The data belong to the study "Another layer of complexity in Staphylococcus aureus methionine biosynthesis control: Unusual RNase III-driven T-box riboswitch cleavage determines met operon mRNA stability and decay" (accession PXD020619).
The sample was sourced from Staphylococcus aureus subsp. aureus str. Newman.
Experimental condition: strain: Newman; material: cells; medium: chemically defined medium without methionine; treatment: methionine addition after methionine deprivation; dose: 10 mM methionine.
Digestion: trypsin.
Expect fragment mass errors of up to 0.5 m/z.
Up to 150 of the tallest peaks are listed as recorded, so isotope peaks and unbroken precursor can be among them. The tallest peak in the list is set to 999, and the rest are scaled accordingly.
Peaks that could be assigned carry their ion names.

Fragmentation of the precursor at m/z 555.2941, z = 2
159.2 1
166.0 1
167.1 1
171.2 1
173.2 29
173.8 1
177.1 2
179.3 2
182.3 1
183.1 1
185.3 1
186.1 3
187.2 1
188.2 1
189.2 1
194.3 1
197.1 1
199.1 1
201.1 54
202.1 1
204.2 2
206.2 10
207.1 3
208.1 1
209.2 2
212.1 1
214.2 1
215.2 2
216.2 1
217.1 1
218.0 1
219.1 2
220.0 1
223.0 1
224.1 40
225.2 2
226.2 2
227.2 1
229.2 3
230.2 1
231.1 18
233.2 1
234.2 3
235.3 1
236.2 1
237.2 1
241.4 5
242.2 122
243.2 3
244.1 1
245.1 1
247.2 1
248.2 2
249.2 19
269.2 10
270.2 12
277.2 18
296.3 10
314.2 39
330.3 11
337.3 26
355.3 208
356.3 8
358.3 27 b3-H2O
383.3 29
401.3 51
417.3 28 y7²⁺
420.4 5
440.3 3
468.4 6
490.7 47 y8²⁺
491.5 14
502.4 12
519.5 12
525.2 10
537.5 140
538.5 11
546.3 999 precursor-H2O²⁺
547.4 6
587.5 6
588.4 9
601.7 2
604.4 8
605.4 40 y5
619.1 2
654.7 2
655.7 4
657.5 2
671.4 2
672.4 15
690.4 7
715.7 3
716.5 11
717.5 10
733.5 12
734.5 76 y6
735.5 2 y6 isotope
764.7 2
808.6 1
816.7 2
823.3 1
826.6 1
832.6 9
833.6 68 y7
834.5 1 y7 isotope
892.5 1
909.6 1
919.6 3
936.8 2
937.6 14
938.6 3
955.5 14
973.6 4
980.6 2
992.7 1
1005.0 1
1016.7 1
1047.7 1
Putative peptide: EFVENAK(+8.01)EK(+8.01) (99%)
Mods: a heavy SILAC label on K7 and a heavy SILAC label on K9; Chemical formula: C36[13C]12H76N8[15N]4O17; Cleavages seen: 4 of 8; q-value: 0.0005; Protein: UPF0337 protein SAV0840 (SAV0840, Q99VG5); Species: Staphylococcus aureus; Neutral mass: 1108.574 Da